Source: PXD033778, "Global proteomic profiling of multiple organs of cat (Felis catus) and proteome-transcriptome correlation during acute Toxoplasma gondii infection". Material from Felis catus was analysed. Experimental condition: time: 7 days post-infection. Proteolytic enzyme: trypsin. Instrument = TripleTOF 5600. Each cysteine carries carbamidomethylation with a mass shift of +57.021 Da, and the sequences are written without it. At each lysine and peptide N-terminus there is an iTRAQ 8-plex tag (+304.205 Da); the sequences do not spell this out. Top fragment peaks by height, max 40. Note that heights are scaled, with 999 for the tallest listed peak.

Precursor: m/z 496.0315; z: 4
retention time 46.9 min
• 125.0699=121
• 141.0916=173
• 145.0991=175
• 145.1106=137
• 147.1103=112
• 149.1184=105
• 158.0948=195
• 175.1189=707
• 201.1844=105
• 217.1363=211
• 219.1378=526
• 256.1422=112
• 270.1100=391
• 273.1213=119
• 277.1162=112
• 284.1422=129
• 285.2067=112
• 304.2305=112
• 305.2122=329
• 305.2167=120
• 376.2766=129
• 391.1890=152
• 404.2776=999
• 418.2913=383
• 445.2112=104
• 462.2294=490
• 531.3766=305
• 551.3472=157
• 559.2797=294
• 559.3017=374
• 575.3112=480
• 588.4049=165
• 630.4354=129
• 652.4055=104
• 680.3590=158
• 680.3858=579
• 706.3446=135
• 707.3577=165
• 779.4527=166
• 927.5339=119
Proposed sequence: LLGPNAGPDGLIPWTR
How sure: 90%
Precursor error: -6.6 ppm | Matched intensity: 30% | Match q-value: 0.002 | Precursor neutral mass: 1980.097 Da | Stretches of unproven order: P4-I12, P13-T15
Ions assigned: 158.09 = y1-NH3; 175.12 = y1; 270.11 = internal-GPD; 305.21 = tag ion; 418.29 = b1; 445.21 = y3-NH3; 531.38 = b2; 559.30 = y4; 588.40 = b3